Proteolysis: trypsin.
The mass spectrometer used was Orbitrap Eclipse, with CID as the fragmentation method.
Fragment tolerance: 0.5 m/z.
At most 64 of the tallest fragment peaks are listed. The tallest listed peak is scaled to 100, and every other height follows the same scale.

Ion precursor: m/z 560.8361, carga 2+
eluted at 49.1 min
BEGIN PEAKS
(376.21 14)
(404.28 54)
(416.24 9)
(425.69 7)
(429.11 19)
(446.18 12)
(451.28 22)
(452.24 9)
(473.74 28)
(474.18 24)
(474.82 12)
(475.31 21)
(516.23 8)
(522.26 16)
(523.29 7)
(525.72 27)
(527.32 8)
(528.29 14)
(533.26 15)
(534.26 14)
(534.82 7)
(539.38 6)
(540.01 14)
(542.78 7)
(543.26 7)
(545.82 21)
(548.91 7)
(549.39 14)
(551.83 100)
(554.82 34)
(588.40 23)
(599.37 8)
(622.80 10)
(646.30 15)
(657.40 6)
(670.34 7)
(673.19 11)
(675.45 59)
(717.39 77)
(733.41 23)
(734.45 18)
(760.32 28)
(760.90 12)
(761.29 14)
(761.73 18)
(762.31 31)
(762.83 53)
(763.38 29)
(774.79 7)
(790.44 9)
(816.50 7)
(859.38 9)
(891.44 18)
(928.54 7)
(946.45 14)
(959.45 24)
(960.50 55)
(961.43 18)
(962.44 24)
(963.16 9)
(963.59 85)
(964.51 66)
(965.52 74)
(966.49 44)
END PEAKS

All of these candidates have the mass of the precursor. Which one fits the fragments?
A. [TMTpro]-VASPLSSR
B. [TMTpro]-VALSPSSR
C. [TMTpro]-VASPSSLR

[TMTpro]-VALSPSSR, labeled B. Count the b and y ions that match: 6 for A, 10 for B and 5 for C.

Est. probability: 0.99
Explained peaks: 376.21 (a1), 404.28 (b1), 446.18 (y4), 475.31 (b2), 516.23 (y5-NH3), 533.26 (y5), 551.83 (precursor-H2O(2+)), 588.40 (b3), 646.30 (y6), 657.40 (b4-H2O), 675.45 (b4), 717.39 (y7), 928.54 (b7-H2O)